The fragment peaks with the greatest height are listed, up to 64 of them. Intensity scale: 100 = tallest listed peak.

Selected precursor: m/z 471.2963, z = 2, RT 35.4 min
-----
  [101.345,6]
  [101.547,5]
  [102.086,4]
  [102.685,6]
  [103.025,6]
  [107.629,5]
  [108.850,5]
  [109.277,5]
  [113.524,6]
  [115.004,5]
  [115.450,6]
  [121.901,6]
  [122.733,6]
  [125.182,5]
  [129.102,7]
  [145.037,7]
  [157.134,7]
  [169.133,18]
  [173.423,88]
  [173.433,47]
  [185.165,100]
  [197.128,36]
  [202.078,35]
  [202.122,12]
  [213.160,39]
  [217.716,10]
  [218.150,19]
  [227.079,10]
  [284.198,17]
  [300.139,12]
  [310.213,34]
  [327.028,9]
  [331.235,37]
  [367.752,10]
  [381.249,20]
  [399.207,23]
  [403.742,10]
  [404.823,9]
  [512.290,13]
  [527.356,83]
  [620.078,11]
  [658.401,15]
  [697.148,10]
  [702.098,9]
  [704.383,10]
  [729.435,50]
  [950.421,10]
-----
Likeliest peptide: VLAMPVIAK
Chance of being right: 99%
Could also be: none
Theoretical neutral mass: 940.5780 Da; Precursor error: +0.1 ppm; Explained intensity: 58%; Cleavages seen: 6 of 8; Taxon: Salmo salar; Neutral mass: 940.578 Da
Fragment annotation: 129.102 (y1-H2O), 169.133 (internal-PV-CO), 185.165 (a2), 197.128 (internal-PV), 213.160 (b2), 218.150 (y2), 284.198 (b3), 300.139 (internal-AMP), 310.213 (internal-PVI), 331.235 (y3), 381.249 (internal-PVIA), 399.207 (internal-AMPV), 512.290 (b5), 527.356 (y5), 658.401 (y6), 729.435 (y7)

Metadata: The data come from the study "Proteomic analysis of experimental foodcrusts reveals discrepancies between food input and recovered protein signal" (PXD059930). Proteolysis: trypsin. Instrument used: Orbitrap Fusion. Fragmentation used: HCD.